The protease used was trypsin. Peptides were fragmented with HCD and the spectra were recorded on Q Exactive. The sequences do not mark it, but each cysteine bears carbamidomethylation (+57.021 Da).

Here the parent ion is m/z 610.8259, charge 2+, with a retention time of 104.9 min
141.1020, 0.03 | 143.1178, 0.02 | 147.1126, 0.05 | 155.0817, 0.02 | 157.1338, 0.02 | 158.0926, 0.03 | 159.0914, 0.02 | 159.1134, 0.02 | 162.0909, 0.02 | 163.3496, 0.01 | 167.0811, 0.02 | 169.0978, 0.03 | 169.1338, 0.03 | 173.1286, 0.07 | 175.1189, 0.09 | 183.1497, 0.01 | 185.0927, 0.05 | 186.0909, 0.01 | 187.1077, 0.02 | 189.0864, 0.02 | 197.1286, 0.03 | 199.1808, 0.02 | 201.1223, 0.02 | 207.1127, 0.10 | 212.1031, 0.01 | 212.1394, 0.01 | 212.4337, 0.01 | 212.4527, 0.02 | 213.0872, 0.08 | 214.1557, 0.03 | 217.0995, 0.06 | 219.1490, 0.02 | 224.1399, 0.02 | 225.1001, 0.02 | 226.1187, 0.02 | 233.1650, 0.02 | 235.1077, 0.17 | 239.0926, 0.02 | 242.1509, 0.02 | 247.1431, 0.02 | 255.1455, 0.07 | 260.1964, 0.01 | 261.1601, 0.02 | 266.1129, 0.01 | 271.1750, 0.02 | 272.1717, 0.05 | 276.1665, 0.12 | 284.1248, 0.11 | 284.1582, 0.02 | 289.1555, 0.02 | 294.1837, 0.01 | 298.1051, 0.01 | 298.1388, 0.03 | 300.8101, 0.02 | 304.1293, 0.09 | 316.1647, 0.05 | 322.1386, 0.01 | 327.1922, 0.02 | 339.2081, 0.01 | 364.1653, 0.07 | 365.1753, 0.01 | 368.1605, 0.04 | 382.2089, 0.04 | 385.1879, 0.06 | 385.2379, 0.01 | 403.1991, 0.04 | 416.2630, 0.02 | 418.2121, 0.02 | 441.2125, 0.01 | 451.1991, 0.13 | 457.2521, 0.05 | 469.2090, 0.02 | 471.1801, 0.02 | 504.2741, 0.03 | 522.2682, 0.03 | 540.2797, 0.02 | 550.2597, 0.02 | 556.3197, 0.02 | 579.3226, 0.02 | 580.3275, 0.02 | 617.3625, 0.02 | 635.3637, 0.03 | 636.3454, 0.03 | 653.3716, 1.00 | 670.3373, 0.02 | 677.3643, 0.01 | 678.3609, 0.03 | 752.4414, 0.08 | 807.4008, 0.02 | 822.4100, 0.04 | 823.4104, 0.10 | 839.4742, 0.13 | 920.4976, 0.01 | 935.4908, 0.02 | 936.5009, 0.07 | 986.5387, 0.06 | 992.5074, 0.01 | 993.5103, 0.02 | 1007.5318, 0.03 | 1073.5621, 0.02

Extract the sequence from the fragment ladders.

A neutral mass of 1219.637 Da follows from the precursor at m/z 610.8259 with charge 2+.

y series | from C-terminus | start H2O + H+ (19.018):
y1 175.1189: +156.1011 = R
y2 272.1717: +97.0528 = P
y4 457.2521: +185.0804 = a gap, perhaps A + N, or G + Q
y5 556.3197: +99.0676 = V
y6 653.3716: +97.0519 = P
y7 752.4414: +99.0698 = V
y8 839.4742: +87.0328 = S
y9 986.5387: +147.0645 = F
From: last y ion; to: whole peptide (MH+); difference: 234.11 = a gap, perhaps A + Y, or F + S, or H + P

Take a proton (1.007) as the start and read the b series from the N-terminus:
b2 235.1077: +234.1004 = a gap, perhaps A + Y, or F + S, or H + P
b4 469.2090: +234.1013 = a gap, perhaps A + Y, or F + S, or H + P

What the steps support is <234.1004>FSVPV<185.0804>PR; they leave the rest open.

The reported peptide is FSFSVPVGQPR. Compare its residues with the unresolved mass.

Gap 234.1004 -> FS (234.100)
Gap 185.0804 -> GQ (185.080)
Its calculated mass is 1219.635 Da, and the precursor gives 1219.637.

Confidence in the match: 99%
Peaks accounted for: y1-NH3+ at 158.09, int(SV-CO) at 159.11, int(SV-H2O) at 169.10, int(VP-CO) at 169.13, y1+ at 175.12, int(SV) at 187.11, int(VP) at 197.13, a2+ at 207.11, b2-H2O+ at 217.10, int(QP) at 226.12, b2+ at 235.11, y2-NH3+ at 255.15, y2+ at 272.17, int(SVP) at 284.16, int(SFS-H2O) at 304.13, int(SFS) at 322.14, y6++ at 327.19, b3-H2O+ at 364.17, int(PVGQ) at 382.21, a4+ at 441.21, b4-H2O+ at 451.20, y4+ at 457.25, b4+ at 469.21, y5+ at 556.32, y6-NH3+ at 636.35, y6+ at 653.37, y7+ at 752.44, y8+ at 839.47, y9+ at 986.54